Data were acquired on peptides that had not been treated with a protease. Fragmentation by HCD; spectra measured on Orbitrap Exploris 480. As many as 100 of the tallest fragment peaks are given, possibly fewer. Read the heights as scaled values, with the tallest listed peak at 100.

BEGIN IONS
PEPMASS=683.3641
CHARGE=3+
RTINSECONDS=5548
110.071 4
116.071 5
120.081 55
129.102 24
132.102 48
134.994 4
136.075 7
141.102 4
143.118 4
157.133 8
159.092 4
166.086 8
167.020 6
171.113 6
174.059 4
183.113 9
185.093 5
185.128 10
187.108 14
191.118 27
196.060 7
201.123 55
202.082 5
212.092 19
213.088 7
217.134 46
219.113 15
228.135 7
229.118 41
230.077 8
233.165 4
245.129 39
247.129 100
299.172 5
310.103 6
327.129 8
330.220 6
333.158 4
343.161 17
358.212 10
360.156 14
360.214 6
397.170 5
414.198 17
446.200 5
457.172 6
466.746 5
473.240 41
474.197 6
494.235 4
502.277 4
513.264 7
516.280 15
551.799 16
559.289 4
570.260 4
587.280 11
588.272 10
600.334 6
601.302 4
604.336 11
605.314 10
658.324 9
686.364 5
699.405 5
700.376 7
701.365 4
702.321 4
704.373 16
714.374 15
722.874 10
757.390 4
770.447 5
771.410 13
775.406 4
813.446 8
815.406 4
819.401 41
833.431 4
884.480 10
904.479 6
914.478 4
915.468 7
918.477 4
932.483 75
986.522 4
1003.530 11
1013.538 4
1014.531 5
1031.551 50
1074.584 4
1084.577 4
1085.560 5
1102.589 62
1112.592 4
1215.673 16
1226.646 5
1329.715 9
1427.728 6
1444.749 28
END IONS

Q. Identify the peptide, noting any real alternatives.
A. AFNSGKVDIVAINDPFIDL
Confidence: confident

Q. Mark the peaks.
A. 120.081 = imm(F); 132.102 = y1; 143.118 = int VA-CO; 157.133 = int AI-CO; 171.113 = int VA; 185.093 = int DP-CO; 185.128 = int AI; 191.118 = a2; 202.082 = int NS; 213.088 = int DP; 217.134 = int PF-CO; 219.113 = b2; 228.135 = int IN; 229.118 = y2-H2O; 230.077 = int ND; 245.129 = int PF; 247.129 = y2; 299.172 = int AIN; 327.129 = int NDP; 333.158 = b3; 343.161 = int IND; 358.212 = int PFI; 360.156 = int DPF; 360.214 = y3; 414.198 = int AIND; 466.746 = b9^2+; 473.240 = int DPFI; 474.197 = int NDPF; 516.280 = b10^2+; 551.799 = b11^2+; 588.272 = b6-NH3; 604.336 = y5; 686.364 = b7-H2O; 704.373 = b7; 722.874 = b14^2+; 771.410 = b15^2+; 819.401 = b8; 914.478 = b9-H2O; 932.483 = b9; 1013.538 = b10-H2O; 1014.531 = b10-NH3; 1031.551 = b10; 1084.577 = b11-H2O; 1085.560 = b11-NH3; 1102.589 = b11; 1215.673 = b12; 1329.715 = b13; 1427.728 = b14-NH3; 1444.749 = b14

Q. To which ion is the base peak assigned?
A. Assignment for m/z 247.129: y2, i.e. the last 2 residues (DL), charge 1+.

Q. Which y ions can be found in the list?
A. y1, y2, y3 and y5.

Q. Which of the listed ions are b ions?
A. b2, b3, b7, b8, b9, b10, b11, b12, b13, b14 and b15.

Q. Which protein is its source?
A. Glyceraldehyde-3-phosphate dehydrogenase (GAPDH, P04406, Homo sapiens), residues 22 to 40.